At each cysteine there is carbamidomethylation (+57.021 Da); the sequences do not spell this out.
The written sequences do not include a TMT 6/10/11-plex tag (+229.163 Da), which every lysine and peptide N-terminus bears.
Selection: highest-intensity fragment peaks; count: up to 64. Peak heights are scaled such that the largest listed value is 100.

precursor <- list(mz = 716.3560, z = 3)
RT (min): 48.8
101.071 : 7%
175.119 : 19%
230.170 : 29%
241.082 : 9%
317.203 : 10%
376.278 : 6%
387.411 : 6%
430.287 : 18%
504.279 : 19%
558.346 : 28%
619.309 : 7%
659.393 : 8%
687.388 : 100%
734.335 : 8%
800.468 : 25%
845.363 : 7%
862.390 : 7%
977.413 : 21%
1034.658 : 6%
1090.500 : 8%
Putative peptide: SLQEIQELDQDDESLR
Estimated confidence: confident, 99%
PTMs: only the fixed ones; Formula: C86[13C]4H148N23[15N]O36; Theoretical neutral mass: 2146.0593 Da; Mass error: -6.1 ppm; Explained intensity: 92%; Bond coverage: 12 of 15; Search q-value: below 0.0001; Species: Danio rerio; Measured neutral mass: 2146.046 Da
Annotation: 101.07 immonium Q; 175.12 y1; 230.17 cleaved tag; 317.20 b1; 430.29 b2; 504.28 y4; 558.35 b3; 619.31 y5; 659.39 a4; 687.39 b4; 734.34 y6; 800.47 b5; 845.36 y7-NH3; 862.39 y7; 977.41 y8; 1090.50 y9

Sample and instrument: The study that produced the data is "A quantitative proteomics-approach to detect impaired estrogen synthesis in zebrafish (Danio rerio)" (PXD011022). Sample organism: Danio rerio. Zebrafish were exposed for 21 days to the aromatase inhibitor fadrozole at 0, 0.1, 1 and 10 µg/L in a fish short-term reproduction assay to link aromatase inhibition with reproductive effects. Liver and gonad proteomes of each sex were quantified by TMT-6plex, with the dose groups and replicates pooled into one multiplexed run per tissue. Experimental condition: material: testis; time: 21 days exposure. Proteins were digested with trypsin. The instrument used was Q Exactive.